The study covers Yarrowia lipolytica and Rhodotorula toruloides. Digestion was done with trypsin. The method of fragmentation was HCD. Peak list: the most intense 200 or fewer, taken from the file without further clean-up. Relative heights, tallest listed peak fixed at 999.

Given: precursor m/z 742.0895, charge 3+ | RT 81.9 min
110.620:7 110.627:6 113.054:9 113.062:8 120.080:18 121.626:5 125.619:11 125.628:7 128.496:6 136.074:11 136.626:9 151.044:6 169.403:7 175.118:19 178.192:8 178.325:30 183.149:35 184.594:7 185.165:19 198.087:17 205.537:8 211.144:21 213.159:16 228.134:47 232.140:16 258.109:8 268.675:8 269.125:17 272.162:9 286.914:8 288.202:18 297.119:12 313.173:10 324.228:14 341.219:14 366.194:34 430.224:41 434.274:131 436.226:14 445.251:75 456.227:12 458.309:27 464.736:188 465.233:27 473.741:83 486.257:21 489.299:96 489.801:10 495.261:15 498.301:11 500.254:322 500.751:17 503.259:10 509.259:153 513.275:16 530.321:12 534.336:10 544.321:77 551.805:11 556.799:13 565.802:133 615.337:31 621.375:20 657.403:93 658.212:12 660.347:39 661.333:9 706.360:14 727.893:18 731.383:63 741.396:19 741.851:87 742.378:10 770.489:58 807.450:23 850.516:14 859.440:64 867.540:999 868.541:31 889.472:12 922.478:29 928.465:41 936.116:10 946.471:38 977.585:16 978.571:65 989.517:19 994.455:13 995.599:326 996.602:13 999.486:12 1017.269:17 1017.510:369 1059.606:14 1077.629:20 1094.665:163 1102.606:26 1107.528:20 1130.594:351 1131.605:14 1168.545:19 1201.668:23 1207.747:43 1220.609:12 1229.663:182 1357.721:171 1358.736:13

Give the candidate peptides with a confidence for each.
* RIQDFAQSALVQPILVNVGR - very strong

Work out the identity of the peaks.
  867.540 y_8
  1017.510 b_9
  1130.594 b_10
  995.599 y_9
  500.254 b_9-18(2+)
  464.736 b_8-18(2+)
  1229.663 b_11
  1357.721 b_12
  1094.665 y_10
  509.259 b_9(2+)
  565.802 b_10(2+)
  434.274 y_8(2+)
  657.403 y_6
  473.741 b_8(2+)
  544.321 y_5
  445.251 y_4
  978.571 y_9-17
  859.440 b_7
  731.383 b_6
  770.489 y_7
  228.134 internal VQ
  1207.747 y_11
  928.465 b_8-18
  430.224 b_7(2+)
  660.347 b_5
  946.471 b_8
  183.149 internal PI-28
  366.194 b_6(2+)
  615.337 b_11(2+)
  868.541 y_8 13C
  465.233 b_8-18(2+) 13C
  1102.606 a_10
  1201.668 a_11
  211.144 internal PI
  989.517 a_9
  175.118 y_1
  185.165 internal LV-28
  727.893 b_13(2+)
  120.080 Imm-F
  500.751 b_9-18(2+) 13C
  213.159 internal LV
  513.275 b_4
  232.140 y_2
  495.261 b_4-18
  850.516 y_8-17
  341.219 internal LVQ
  324.228 internal PIL
  1131.605 b_10 13C
  996.602 y_9 13C
  556.799 b_10-18(2+)
  1358.736 b_12 13C
  498.301 y_9(2+)
  272.162 internal SAL